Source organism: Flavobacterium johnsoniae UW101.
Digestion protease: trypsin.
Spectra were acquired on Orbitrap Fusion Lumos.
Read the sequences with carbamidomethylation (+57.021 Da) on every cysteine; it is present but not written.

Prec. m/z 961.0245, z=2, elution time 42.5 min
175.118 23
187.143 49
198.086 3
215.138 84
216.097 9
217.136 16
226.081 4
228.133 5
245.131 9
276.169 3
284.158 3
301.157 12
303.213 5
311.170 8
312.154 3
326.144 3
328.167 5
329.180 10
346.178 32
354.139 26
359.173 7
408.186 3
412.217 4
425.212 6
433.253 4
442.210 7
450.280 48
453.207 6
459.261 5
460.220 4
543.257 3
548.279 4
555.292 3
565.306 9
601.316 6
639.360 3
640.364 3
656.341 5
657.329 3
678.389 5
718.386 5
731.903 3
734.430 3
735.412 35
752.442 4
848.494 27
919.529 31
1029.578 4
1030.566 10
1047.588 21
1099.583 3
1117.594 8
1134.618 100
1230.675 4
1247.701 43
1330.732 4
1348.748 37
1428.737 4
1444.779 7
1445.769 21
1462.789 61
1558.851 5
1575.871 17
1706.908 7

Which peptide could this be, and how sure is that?
* TLMINTLSQALGLDFKR (very strong)

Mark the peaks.
175.118 (y(1)), 303.213 (y(2)), 450.280 (y(3)), 565.306 (y(4)), 678.389 (y(5)), 735.412 (y(6)), 848.494 (y(7)), 919.529 (y(8)), 1047.588 (y(9)), 1134.618 (y(10)), 1247.701 (y(11)), 1348.748 (y(12)), 1462.789 (y(13)), 731.903 (y(13) 2+), 1575.871 (y(14)), 1706.908 (y(15)), 215.138 (b(2)), 346.178 (b(3)), 459.261 (b(4)), 433.253 (y(3)-NH3), 548.279 (y(4)-NH3), 718.386 (y(6)-NH3), 1029.578 (y(9)-H2O), 1030.566 (y(9)-NH3), 1117.594 (y(10)-NH3), 1230.675 (y(11)-NH3), 1330.732 (y(12)-H2O), 1444.779 (y(13)-H2O), 1445.769 (y(13)-NH3), 1558.851 (y(14)-NH3), 328.167 (b(3)-H2O), 555.292 (b(5)-H2O), 656.341 (b(6)-H2O), 657.329 (b(6)-NH3), 187.143 (a(2)), 198.086 (internal NT-H2O), 216.097 (internal NT), 217.136 (internal LM-CO), 228.133 (internal IN), 245.131 (internal LM), 276.169 (internal FK), 311.170 (internal INT-H2O), 329.180 (internal INT), 359.173 (internal MIN), 460.220 (internal MINT)

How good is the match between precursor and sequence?
The calculated value is m/z 961.0324, and the resulting error is -8.2 ppm.

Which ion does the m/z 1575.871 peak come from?
You are looking at y(14) at m/z 1575.871, which corresponds to the last 14 residues (INTLSQALGLDFKR), charge 1+.